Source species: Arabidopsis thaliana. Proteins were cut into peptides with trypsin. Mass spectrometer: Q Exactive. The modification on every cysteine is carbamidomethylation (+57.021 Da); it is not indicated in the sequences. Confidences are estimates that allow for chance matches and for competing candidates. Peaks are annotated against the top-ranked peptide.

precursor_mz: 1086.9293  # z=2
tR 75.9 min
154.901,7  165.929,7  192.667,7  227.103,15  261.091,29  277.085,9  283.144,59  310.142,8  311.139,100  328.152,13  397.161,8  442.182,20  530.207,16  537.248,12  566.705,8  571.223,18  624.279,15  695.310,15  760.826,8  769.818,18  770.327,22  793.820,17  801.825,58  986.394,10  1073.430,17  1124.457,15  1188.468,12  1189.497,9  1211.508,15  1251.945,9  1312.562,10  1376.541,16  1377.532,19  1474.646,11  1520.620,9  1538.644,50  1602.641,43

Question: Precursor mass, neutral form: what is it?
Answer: 2171.844 Da [(m/z − 1.00728) × 2].

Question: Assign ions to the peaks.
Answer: 537.248 [y5] | 624.279 [y6] | 695.310 [y7] | 986.394 [y10] | 1073.430 [y11] | 1188.468 [y12] | 1376.541 [y14] | 1602.641 [y16] | 801.825 [y16++] | 311.139 [b2] | 442.182 [b3] | 571.223 [b4] | 1538.644 [y16-CH4SO] | 283.144 [a2] | 227.103 [int(EP)] | 261.091 [int(ME)] | 310.142 [int(PET-H2O)] | 328.152 [int(PET)] | 530.207 [int(PETSD)]

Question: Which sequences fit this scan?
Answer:
* FYMEPETSDSGSM(+15.99)ASGSM(+15.99)AR, secure, 99%

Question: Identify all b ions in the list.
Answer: b2, b3 and b4.

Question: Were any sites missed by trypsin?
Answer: Missed cleavages: none.

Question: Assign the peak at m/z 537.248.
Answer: m/z 537.248 is labelled y5, which refers to the last 5 residues (GSMAR), charge 1+.